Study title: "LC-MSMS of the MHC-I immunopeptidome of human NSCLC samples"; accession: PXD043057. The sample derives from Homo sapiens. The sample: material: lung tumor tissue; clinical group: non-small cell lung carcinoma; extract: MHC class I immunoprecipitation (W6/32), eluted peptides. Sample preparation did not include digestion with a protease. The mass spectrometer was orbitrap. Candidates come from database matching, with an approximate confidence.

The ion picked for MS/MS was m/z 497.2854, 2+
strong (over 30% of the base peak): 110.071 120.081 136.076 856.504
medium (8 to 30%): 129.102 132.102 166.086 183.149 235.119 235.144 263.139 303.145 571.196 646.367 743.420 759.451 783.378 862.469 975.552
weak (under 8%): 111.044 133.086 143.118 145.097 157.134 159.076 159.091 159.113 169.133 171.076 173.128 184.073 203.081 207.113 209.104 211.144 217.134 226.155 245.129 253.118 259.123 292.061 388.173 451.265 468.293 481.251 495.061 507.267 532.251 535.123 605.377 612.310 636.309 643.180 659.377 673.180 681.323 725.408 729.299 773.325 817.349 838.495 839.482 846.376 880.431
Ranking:
* HPLTRWAL, probability 95%
Modified residues: none | Elemental formula: C47H72N14O10 | Precursor mass error: +0.7 ppm | Cleavages seen: 4 of 7 | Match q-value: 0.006 | Species: Homo sapiens | Order not fixed by the main ion series: T4-A7
Explained peaks: 110.071 is immonium H | 132.102 is y1 | 159.091 is immonium W | 235.119 is b2 | 468.293 is int(PLTR) | 646.367 is y5 | 725.408 is int(PLTRWA) | 759.451 is y6 | 838.495 is y7-H2O | 839.482 is y7-NH3 | 856.504 is y7 | 862.469 is b7